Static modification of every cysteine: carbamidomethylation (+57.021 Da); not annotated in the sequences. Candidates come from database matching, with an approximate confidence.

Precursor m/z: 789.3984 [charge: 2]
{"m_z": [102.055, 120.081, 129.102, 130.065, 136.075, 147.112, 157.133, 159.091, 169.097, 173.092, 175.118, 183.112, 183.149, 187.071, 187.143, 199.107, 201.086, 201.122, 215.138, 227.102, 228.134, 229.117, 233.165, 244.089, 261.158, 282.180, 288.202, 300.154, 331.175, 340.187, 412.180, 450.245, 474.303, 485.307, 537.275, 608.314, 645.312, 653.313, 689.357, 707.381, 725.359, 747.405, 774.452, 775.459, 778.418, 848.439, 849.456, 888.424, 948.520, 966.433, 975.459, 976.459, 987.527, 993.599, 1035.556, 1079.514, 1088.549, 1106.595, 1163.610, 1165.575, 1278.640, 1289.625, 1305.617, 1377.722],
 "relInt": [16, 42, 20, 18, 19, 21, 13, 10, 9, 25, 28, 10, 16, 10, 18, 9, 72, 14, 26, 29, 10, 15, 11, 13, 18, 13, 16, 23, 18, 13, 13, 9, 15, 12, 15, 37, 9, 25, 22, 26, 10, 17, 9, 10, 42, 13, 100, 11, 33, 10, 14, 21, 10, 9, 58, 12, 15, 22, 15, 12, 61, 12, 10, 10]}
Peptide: AEVN[Deamidated]GASVAAVASGFAR
Conf.: very high
Molecular formula: C67H108N20O24; Mass error: -1.4 ppm; Share of listed intensity explained: 52%; Precursor neutral mass: 1576.782 Da
Matched peaks: 102.055 [immonium E] | 120.081 [immonium F] | 173.092 [a2] | 175.118 [y1] | 201.086 [b2] | 201.122 [internal EV-CO] | 229.117 [internal EV] | 300.154 [b3] | 450.245 [y4] | 537.275 [y5] | 608.314 [y6] | 689.357 [y15++] | 707.381 [y7] | 778.418 [y8] | 849.456 [y9] | 948.520 [y10] | 1035.556 [y11] | 1106.595 [y12] | 1163.610 [y13] | 1278.640 [y14]

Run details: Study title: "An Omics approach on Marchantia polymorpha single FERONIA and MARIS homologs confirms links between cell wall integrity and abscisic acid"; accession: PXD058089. The sample originates from Marchantia polymorpha. Conditions of this sample: run type: fraction series; material: thallus with rhizoids; pooled conditions: Tak-1, Tak-2, Mpfer-1, Mpmri-1; extract: strong cation exchange fractionation; fraction: SCX fraction 5. For digestion, trypsin was used. Precursors were fragmented using HCD; instrument: Q Exactive Plus.